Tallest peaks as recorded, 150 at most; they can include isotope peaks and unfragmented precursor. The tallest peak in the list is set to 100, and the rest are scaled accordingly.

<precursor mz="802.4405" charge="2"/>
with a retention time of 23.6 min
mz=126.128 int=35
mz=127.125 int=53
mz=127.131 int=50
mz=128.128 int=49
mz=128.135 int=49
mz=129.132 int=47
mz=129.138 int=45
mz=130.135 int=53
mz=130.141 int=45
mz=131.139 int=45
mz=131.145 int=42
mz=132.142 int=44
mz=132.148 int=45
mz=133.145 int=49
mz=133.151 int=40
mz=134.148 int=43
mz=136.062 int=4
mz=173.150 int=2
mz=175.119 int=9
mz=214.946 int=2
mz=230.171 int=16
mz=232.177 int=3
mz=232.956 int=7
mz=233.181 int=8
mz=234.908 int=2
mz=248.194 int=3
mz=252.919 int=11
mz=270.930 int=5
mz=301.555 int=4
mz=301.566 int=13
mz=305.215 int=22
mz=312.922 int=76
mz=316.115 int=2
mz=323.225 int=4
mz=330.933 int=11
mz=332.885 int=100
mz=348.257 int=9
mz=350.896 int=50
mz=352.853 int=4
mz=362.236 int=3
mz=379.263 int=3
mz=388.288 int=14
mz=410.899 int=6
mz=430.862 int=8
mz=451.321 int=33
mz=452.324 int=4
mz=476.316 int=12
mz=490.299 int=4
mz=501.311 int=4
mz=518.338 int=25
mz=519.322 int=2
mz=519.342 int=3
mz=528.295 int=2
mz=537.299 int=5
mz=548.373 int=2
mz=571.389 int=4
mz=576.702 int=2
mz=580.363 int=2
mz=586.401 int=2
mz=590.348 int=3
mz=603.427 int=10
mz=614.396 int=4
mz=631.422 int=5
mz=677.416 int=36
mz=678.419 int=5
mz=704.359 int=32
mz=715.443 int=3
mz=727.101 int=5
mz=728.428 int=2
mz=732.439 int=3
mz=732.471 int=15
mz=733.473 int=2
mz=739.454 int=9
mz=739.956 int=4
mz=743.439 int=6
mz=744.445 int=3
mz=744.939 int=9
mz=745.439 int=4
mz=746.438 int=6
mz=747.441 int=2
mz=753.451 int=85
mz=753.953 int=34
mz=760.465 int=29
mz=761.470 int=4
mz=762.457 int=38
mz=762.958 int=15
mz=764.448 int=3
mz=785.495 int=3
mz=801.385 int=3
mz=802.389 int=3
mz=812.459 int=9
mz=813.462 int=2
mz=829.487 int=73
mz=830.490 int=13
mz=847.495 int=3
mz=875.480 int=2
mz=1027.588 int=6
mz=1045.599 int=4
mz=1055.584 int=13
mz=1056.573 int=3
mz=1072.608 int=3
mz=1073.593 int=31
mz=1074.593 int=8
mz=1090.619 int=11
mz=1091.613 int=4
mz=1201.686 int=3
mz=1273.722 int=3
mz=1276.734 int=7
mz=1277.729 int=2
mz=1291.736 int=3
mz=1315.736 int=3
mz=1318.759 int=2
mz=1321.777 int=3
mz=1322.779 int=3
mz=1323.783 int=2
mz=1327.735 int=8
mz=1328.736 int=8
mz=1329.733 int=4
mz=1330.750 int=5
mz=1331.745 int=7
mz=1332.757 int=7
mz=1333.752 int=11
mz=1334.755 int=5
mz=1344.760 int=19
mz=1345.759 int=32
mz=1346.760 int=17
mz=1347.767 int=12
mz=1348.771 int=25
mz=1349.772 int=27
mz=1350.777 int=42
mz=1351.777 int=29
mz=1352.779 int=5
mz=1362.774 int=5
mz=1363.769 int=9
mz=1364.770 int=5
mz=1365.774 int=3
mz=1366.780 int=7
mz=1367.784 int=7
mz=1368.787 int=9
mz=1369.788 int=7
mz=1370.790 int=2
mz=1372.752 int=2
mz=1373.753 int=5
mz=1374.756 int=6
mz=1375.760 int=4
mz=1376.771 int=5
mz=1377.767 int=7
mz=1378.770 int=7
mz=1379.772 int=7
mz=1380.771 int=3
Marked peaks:
451.321: y1
580.363: y2
677.416: y3
362.236: b1
518.338: b2
631.422: b3
760.465: b4
746.438: y4-H3PO4
875.480: y5-H3PO4
501.311: b2-NH3
614.396: b3-NH3
743.439: b4-NH3
829.487: b5-H3PO4
1055.584: b7-H3PO4
528.295: b7-H3PO4 2+
603.427: a3
732.471: a4
753.451: prec-H3PO4 2+
305.215: tag ion
126.128: tag reporter
127.125: tag reporter
127.131: tag reporter
128.128: tag reporter
128.135: tag reporter
129.132: tag reporter
129.138: tag reporter
130.135: tag reporter
130.141: tag reporter
131.139: tag reporter
131.145: tag reporter
132.142: tag reporter
132.148: tag reporter
133.145: tag reporter
133.151: tag reporter
134.148: tag reporter
452.324: y1 isotope
519.342: b2 isotope
678.419: y3 isotope
733.473: a4 isotope
744.445: b4-NH3 isotope
747.441: y4-H3PO4 isotope
753.953: prec-H3PO4 2+ isotope
761.470: b4 isotope
830.490: b5-H3PO4 isotope
Putative peptide: [+304.2071]-GRIES[+79.9663]PEK[+304.2071], probability 0.99
Chemical formula: C54[13C]14H117N14[15N]4O23P
Precursor mass error: +2.3 ppm
Backbone bonds with an ion: 7 of 7
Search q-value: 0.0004
From protein: SLIT-ROBO Rho GTPase-activating protein 3 (Srgap3, Q812A2)
Protein positions: 904-911
Protein's organism: Mus musculus
Order not shown by the fragments: none

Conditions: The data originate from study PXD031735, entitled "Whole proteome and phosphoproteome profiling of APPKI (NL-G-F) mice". Taxon: Mus musculus. Sample conditions: material: brain. Digestion of the proteins employed trypsin. The instrument in this experiment was Q Exactive HF; ions were fragmented by HCD.